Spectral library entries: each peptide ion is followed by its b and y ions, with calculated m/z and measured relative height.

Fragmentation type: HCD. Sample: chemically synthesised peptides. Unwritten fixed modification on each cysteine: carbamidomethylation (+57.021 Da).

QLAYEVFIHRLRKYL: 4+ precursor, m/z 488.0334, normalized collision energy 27
[132.102 5] = y1,
[242.150 3] = b2,
[313.187 3] = b3,
[366.901 1] = y8^3+,
[415.924 13] = y9^3+,
[423.260 1] = y3,
[424.777 1] = y6^2+,
[448.947 13] = y10^3+,
[476.250 2] = b4,
[491.961 12] = y11^3+,
[493.306 14] = y7^2+,
[546.316 35] = y12^3+,
[549.848 30] = y8^2+,
[569.995 33] = y13^3+,
[605.293 5] = b5,
[606.677 10] = b14^3+,
[607.689 3] = y14^3+,
[623.383 100] = y9^2+,
[672.917 50] = y10^2+,
[704.361 1] = b6,
[737.438 48] = y11^2+,
[818.970 14] = y12^2+,
[854.488 4] = y13^2+

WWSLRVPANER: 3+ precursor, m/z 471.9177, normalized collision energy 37
[175.119 46] = y1,
[245.124 1] = y4^2+,
[293.651 5] = y5^2+,
[304.162 4] = y2,
[373.166 2] = b2,
[418.204 6] = y3,
[421.236 5] = y7^2+,
[477.778 12] = y8^2+,
[489.242 8] = y4,
[521.294 100] = y9^2+,
[555.796 1] = b9^2+,
[586.294 77] = y5,
[614.333 66] = y10^2+,
[685.363 26] = y6,
[925.504 2] = b7

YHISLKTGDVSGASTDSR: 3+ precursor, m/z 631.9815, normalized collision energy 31
[175.119 3] = y1,
[262.151 58] = y2,
[301.130 100] = b2,
[377.178 3] = y3,
[390.678 1] = y8^2+,
[414.214 25] = b3,
[450.751 3] = b8^2+,
[478.226 5] = y4,
[508.264 10] = b9^2+,
[557.798 3] = b10^2+,
[565.258 21] = y5,
[601.314 2] = b11^2+,
[614.330 6] = b5,
[629.825 1] = b12^2+,
[636.295 12] = y6,
[640.807 13] = y13^2+,
[665.344 2] = b13^2+,
[693.316 35] = y7,
[697.350 5] = y14^2+,
[740.866 22] = y15^2+,
[742.425 3] = b6,
[780.348 61] = y8,
[797.408 34] = y16^2+,
[816.897 2] = b16^2+,
[879.417 16] = y9,
[994.444 4] = y10,
[1015.521 4] = b9,
[1051.465 13] = y11,
[1114.589 2] = b10,
[1152.513 19] = y12,
[1280.608 2] = y13

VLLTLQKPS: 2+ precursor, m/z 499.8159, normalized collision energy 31
[203.103 26] = y2,
[213.160 100] = b2,
[326.244 9] = b3,
[331.198 34] = y3,
[393.740 4] = y7^2+,
[427.292 7] = b4,
[459.256 17] = y4,
[572.340 24] = y5,
[673.388 55] = y6,
[786.472 52] = y7,
[899.556 8] = y8

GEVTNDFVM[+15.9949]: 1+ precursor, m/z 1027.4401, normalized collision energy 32
[166.053 95] = y1,
[187.071 40] = b2,
[265.122 100] = y2,
[286.140 49] = b3,
[387.187 27] = b4,
[412.190 32] = y3,
[616.257 27] = b6,
[763.326 13] = b7,
[862.394 10] = b8

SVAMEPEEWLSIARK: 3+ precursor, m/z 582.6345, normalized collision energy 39
[147.113 82] = y1,
[187.108 96] = b2,
[258.145 41] = b3,
[303.214 8] = y2,
[374.251 23] = y3,
[487.335 20] = y4,
[574.367 100] = y5,
[614.838 40] = y10^2+,
[679.359 7] = y11^2+,
[687.451 60] = y6,
[873.531 56] = y7,
[1002.573 54] = y8,
[1131.616 24] = y9,
[1228.668 75] = y10,
[1357.711 8] = y11

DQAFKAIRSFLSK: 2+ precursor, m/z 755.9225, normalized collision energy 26
[147.113 54] = y1,
[234.145 39] = y2,
[244.093 26] = b2,
[315.130 38] = b3,
[347.229 12] = y3,
[462.198 8] = b4,
[598.861 20] = y10^2+,
[634.380 35] = y11^2+,
[639.354 17] = b11^2+,
[682.870 32] = b12^2+,
[698.409 100] = y12^2+,
[774.414 7] = b7,
[850.515 10] = y7,
[921.552 33] = y8,
[1049.647 17] = y9,
[1196.715 11] = y10,
[1277.700 12] = b11

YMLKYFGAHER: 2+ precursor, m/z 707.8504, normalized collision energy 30
[175.119 15] = y1,
[295.111 54] = b2,
[304.162 2] = y2,
[408.195 9] = b3,
[440.209 2] = y7^2+,
[441.220 4] = y3,
[504.257 23] = y8^2+,
[512.258 2] = y4,
[536.290 5] = b4,
[560.799 24] = y9^2+,
[569.279 26] = y5,
[626.319 7] = y10^2+,
[699.353 21] = b5,
[716.347 61] = y6,
[846.422 2] = b6,
[879.411 100] = y7,
[1007.506 35] = y8,
[1120.590 27] = y9

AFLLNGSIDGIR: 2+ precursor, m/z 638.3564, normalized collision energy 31
[175.119 12] = y1,
[219.113 75] = b2,
[288.203 2] = y2,
[332.197 48] = b3,
[345.224 33] = y3,
[445.281 3] = b4,
[460.251 12] = y4,
[472.762 2] = y9^2+,
[529.304 1] = y10^2+,
[573.336 10] = y5,
[660.367 13] = y6,
[717.389 42] = y7,
[831.432 100] = y8,
[944.516 67] = y9,
[1057.600 25] = y10

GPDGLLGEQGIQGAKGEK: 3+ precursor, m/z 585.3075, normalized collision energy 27
[147.113 7] = y1,
[155.081 18] = b2,
[270.108 10] = b3,
[295.169 1] = y6^2+,
[327.130 4] = b4,
[333.177 6] = y3,
[359.198 5] = y7^2+,
[415.740 2] = y8^2+,
[440.214 10] = b5,
[444.251 3] = y9^2+,
[461.272 2] = y4,
[508.280 7] = y10^2+,
[553.298 12] = b6,
[572.801 4] = y11^2+,
[589.330 20] = y6,
[601.312 46] = y12^2+,
[610.320 2] = b7,
[657.854 42] = y13^2+,
[714.396 19] = y14^2+,
[717.389 19] = y7,
[739.362 4] = b8,
[742.907 20] = y15^2+,
[800.420 100] = y16^2+,
[804.405 2] = b17^2+,
[830.473 3] = y8,
[848.947 1] = y17^2+,
[867.421 3] = b9,
[887.495 10] = y9,
[924.442 13] = b10,
[1015.553 3] = y10,
[1037.526 3] = b11,
[1201.617 2] = y12

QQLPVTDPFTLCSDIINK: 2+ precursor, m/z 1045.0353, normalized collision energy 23
[257.124 50] = b2,
[370.208 100] = b3,
[374.240 17] = y3,
[566.330 8] = b5,
[689.383 8] = y6,
[782.404 33] = b7,
[849.413 25] = y7,
[860.435 92] = y15^2+,
[916.977 42] = y16^2+,
[962.498 8] = y8,
[1063.545 17] = y9,
[1307.666 67] = y11,
[1422.693 17] = y12,
[1523.741 25] = y13,
[1719.862 33] = y15

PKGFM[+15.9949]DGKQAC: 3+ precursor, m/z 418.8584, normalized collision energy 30
[179.048 100] = y1,
[226.155 18] = b2,
[250.086 14] = y2,
[283.176 6] = b3,
[346.657 5] = b6^2+,
[378.144 5] = y3,
[439.215 5] = b8^2+,
[503.245 14] = b9^2+,
[506.239 12] = y4,
[538.763 11] = b10^2+,
[563.261 34] = y5,
[577.280 5] = b5,
[579.258 10] = y10^2+,
[678.288 31] = y6,
[692.307 5] = b6,
[749.329 6] = b7,
[825.323 4] = y7